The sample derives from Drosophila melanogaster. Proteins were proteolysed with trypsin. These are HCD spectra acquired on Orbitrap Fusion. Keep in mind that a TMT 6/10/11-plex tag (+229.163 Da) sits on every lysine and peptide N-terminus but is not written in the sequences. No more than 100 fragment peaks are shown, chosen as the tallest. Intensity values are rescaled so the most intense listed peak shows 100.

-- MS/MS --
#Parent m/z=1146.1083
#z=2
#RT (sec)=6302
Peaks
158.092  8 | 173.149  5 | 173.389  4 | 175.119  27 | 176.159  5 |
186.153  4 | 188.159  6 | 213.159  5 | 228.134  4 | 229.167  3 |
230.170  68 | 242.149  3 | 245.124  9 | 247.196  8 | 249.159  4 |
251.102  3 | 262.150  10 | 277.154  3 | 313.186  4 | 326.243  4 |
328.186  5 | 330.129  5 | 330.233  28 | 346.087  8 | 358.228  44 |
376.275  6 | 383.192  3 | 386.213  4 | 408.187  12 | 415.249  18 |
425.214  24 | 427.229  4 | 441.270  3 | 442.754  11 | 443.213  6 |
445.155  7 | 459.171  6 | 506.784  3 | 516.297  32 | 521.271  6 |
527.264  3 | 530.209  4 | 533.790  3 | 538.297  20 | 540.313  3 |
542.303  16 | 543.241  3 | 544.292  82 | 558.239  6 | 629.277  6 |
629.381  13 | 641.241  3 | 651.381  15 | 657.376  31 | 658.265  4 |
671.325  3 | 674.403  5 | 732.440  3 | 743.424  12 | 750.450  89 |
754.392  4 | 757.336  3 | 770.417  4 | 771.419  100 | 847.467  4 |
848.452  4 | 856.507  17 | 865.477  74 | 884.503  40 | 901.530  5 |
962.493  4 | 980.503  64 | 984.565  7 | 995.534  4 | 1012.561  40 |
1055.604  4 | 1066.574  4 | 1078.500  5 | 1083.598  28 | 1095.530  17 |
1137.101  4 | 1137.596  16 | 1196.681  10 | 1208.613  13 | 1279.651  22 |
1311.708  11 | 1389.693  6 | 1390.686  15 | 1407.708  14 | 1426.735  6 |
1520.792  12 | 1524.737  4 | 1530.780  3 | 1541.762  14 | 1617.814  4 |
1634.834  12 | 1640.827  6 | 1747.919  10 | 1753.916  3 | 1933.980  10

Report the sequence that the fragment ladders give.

The precursor sits at m/z 1146.1083 with charge 2+, so the neutral mass is 2290.202 Da.

Reading the y ions from the C-terminus, with water plus a proton (19.018) as the start:
y1 175.119: +156.101 = R
y2 262.150: +87.031 = S
y3 425.214: +163.064 = Y
y4 538.297: +113.083 = L/I
y5 651.381: +113.084 = L/I
y6 750.450: +99.069 = V
y7 865.477: +115.027 = D
y8 980.503: +115.026 = D
y9 1095.530: +115.027 = D
y10 1208.613: +113.083 = L/I
y11 1279.651: +71.038 = A
y12 1407.708: +128.057 = Q
y13 1520.792: +113.084 = L/I
y14 1634.834: +114.042 = N
y15 1747.919: +113.085 = L/I
y? 1933.980: +186.061 = a gap (could be W, or A + D, or E + G, in either order)
Intact peptide (MH+) less the final y ion: 357.23 = Q with the terminal +229.16

For the b series, read from the N-terminus and start from a proton (1.007):
b1 358.228: +357.221 = Q with the terminal +229.16
b2 415.249: +57.021 = G
b3 544.292: +129.043 = E
b4 657.376: +113.084 = L/I
b5 771.419: +114.043 = N
b6 884.503: +113.084 = L/I
b7 1012.561: +128.058 = Q
b8 1083.598: +71.037 = A
b9 1196.681: +113.083 = L/I
b10 1311.708: +115.027 = D
b11 1426.735: +115.027 = D
b12 1541.762: +115.027 = D
b13 1640.827: +99.065 = V
b14 1753.916: +113.089 = L/I

Matched peptide: QGELNIQAIDDDVIIYSR. Calculated mass: 2290.201 Da. Note that the steps do not separate L from I.

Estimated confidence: 0.99
Annotated peaks: {"y1-17": 158.09, "y1": 175.12, "int(VI)": 213.16, "int(LN)": 228.13, "whole tag": 230.17, "int(IQ)": 242.15, "y2-17": 245.12, "int(IY-28)": 249.16, "int(YS)": 251.10, "y2": 262.15, "int(IY)": 277.15, "int(IQA)": 313.19, "int(VII)": 326.24, "int(DVI)": 328.19, "int(DDV)": 330.13, "a1": 330.23, "int(DDD)": 346.09, "b1": 358.23, "y3-17": 408.19, "b2": 415.25, "y3": 425.21, "int(NIQA)": 427.23, "int(DVII)": 441.27, "int(DDVI)": 443.21, "int(DDDV)": 445.16, "int(IDDD)": 459.17, "a3": 516.30, "y4-17": 521.27, "b3-17": 527.26, "y4": 538.30, "b3": 544.29, "a4": 629.38, "y5": 651.38, "b4": 657.38, "y6-18": 732.44, "a5": 743.42, "y6": 750.45, "b5-17": 754.39, "b5": 771.42, "y7-18": 847.47, "y7-17": 848.45, "a6": 856.51, "y7": 865.48, "b6": 884.50, "y8-18": 962.49, "y8": 980.50, "a7": 984.57, "b7-17": 995.53, "b7": 1012.56, "a8": 1055.60, "b8-17": 1066.57, "y9-17": 1078.50, "b8": 1083.60, "y9": 1095.53, "precursor-18(2+)": 1137.10, "precursor-17(2+)": 1137.60, "b9": 1196.68, "y10": 1208.61, "y11": 1279.65, "b10": 1311.71, "y12-18": 1389.69, "y12-17": 1390.69, "y12": 1407.71, "b11": 1426.74, "y13": 1520.79, "b12-17": 1524.74, "b12": 1541.76, "y14-17": 1617.81, "y14": 1634.83, "b13": 1640.83, "y15": 1747.92, "b14": 1753.92, "y17": 1933.98}